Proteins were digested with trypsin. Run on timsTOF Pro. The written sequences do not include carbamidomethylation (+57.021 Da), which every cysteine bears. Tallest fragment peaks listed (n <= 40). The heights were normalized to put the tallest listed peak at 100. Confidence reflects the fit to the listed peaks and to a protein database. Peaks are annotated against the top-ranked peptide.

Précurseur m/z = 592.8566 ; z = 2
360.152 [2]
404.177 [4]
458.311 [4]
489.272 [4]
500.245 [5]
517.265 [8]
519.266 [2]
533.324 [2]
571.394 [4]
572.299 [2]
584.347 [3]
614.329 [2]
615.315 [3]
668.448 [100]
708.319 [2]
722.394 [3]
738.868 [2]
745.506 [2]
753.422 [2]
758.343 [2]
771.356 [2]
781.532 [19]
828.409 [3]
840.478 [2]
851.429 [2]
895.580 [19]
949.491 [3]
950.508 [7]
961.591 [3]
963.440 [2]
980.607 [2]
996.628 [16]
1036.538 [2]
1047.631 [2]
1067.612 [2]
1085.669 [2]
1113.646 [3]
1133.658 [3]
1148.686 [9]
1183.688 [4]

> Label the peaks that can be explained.
y4 458.311
y5 571.394
y6 668.448
y7 781.532
y8 895.580
y9 996.628
b4 404.177
b5 517.265
b8 840.478
y10-H2O++ 533.324
b5-NH3 500.245
a5 489.272
p-NH3++ 584.347

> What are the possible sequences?
TSTNLPLIGLR
Confidence: very high
Lower-ranked matches: nothing close

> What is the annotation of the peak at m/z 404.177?
The peak at m/z 404.177 is assigned to b4, which represents the first 4 residues (TSTN), charge 1+.

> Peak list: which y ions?
y4, y5, y6, y7, y8 and y9.

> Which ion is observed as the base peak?
m/z 668.448 is due to y6, that is, the last 6 residues (PLIGLR), charge 1+.